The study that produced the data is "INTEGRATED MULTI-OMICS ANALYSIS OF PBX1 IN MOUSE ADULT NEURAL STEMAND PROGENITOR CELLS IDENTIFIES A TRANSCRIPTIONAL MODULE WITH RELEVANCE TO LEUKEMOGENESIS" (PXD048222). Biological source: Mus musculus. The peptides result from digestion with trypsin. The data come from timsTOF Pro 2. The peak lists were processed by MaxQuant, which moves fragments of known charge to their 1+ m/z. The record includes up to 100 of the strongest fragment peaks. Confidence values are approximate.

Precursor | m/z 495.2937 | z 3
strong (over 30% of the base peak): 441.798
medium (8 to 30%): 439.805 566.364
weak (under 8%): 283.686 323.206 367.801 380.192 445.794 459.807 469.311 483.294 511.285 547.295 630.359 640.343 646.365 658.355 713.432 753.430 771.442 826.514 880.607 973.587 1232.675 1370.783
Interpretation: LGGPSVFIFPPKPK
Confidence: 0.85
Close rivals: LGGPSVFLFPPKPK - 0.05
I/L variants: identical fragment masses.
PTMs: none | Elemental formula: C74H114N16O16 | Theoretical neutral mass: 1482.8599 Da | Precursor error: -0.4 ppm | Neutral mass: 1482.859 Da | Residues whose order the peaks leave open: G2-V6, P11-K14
Fragment matches (top candidate): y5^2+ = 283.69, int PPK = 323.21, y4 = 469.31, a6 = 483.29, b6 = 511.29, y5 = 566.36, a7 = 630.36, b7-18 = 640.34, b7 = 658.36, y6 = 713.43, b8-18 = 753.43, b8 = 771.44, y7 = 826.51, y8 = 973.59, y13 = 1370.78